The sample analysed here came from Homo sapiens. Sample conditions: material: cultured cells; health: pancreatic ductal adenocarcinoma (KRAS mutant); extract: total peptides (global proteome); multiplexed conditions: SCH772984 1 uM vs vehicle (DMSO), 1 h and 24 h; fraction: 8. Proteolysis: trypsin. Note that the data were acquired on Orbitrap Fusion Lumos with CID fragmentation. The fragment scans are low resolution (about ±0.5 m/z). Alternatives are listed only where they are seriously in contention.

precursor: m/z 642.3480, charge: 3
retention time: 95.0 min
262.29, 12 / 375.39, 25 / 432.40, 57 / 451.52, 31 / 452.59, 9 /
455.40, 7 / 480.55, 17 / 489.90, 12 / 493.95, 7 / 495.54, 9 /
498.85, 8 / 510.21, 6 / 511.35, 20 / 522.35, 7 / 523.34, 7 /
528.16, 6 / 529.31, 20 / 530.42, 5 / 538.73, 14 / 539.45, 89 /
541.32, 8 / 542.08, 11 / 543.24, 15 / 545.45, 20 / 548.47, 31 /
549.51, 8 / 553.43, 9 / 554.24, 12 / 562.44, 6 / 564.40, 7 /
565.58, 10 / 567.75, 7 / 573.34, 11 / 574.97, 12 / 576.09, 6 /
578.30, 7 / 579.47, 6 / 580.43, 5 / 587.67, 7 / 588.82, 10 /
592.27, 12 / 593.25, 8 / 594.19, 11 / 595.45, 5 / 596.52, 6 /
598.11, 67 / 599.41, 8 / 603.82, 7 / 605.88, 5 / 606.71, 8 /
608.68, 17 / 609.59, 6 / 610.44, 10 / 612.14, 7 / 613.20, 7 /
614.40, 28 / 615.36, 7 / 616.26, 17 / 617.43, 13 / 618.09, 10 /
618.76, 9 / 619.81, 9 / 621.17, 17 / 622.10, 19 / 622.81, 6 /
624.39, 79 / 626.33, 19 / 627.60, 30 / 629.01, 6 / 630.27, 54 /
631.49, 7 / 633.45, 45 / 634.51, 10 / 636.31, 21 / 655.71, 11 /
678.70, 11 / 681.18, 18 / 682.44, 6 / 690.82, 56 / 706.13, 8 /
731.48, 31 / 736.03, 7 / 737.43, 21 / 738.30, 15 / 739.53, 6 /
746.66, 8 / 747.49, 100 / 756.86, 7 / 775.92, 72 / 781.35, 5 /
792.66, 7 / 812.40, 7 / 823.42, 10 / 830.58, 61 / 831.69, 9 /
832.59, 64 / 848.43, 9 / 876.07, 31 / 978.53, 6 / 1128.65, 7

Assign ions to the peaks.
262.29 → y2
375.39 → y3
432.40 → y4
545.45 → y5
731.48 → y7
830.58 → y8
553.43 → b2
548.47 → b8^2
598.11 → b9^2
655.71 → b10^2
690.82 → b11^2
775.92 → b13^2
832.59 → b14^2
876.07 → b15^2
599.41 → y6-NH3
978.53 → b7-H2O
539.45 → b8-H2O^2
747.49 → b12^2 or b4-H2O
831.69 → y8 iso1

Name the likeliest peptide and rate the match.
[TMTpro]-TFPDGSSVVDAIGISR (99%)